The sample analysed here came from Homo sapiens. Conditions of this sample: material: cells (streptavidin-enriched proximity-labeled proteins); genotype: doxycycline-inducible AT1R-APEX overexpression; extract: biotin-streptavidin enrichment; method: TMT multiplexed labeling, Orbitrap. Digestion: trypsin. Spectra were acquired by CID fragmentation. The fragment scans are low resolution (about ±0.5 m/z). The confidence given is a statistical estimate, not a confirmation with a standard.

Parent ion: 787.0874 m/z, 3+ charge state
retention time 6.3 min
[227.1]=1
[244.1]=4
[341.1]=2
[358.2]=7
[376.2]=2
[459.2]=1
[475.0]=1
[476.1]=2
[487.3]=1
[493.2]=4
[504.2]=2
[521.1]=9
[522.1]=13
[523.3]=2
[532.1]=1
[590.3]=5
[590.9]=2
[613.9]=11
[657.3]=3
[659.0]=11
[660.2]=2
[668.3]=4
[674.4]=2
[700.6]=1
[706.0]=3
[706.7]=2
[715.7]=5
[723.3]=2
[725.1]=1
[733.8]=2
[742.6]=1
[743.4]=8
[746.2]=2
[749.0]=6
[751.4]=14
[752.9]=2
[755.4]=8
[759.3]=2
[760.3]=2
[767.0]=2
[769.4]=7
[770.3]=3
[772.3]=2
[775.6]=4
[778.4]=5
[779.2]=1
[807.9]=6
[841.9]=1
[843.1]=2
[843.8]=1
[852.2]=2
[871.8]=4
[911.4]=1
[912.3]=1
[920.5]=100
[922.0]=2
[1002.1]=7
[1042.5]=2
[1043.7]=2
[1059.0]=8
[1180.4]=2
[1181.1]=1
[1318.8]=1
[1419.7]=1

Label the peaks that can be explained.
1042.5,y7
659.0,y9++ +HH
751.4,y11++ +AI
871.8,y14++ +GAI
920.5,y15++ +P
613.9,y15+++
668.3,y16+++ +Y
749.0,y18+++ +QN
244.1,b2 +DQ
358.2,b3 +N
521.1,b4 +Y
1043.7,b10
341.1,b3-NH3
504.2,b4-NH3
657.3,b6-H2O
493.2,a4
522.1,b10++ or y7++

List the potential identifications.
DQNYPGAIAIHHPNVAEK(+229.16)R
Match confidence: 99%

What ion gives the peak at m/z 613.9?
Ion: y15+++. m/z: 613.9. Corresponds to the last 15 residues (PGAIAIHHPNVAEKR), charge 3+.

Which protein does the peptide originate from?
Protease 1 (P15636, Achromobacter lyticus), residues 343 to 361.